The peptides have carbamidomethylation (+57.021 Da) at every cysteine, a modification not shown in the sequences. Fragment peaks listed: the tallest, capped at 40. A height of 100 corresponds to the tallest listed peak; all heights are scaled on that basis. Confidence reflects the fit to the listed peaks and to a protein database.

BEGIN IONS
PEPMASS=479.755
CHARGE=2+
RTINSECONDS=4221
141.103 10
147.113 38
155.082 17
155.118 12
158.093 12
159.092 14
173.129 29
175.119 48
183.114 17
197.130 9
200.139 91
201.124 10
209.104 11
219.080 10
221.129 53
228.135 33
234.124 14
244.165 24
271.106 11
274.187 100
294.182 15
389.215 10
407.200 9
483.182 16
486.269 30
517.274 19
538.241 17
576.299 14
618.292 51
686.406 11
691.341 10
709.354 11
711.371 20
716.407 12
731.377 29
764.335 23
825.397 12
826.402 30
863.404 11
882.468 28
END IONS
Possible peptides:
1. NIIPNMEK	very likely
Chemical formula: C41H71N11O13S
Theoretical neutral mass: 957.4954 Da
Intensity explained: 27%
Backbone bonds with an ion: 4 of 7
Protein: Small ribosomal subunit protein uS15m (Mrps15, Q5XI37)
Position in protein: 77-84
Precursor neutral mass: 957.495 Da
Labelled peaks:
147.113	y1
407.200	y3
618.292	y5
731.377	y6
228.135	b2
200.139	a2

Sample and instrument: The sample is from Rattus norvegicus. Experimental condition: strain: Sprague-Dawley; material: liver; treatment: none (standard diet alone); dose: 0 mg/kg body weight; medium: standard diet; time: 12 weeks. Proteins were proteolysed with trypsin. Tandem mass spectra were obtained on Q Exactive by means of HCD fragmentation.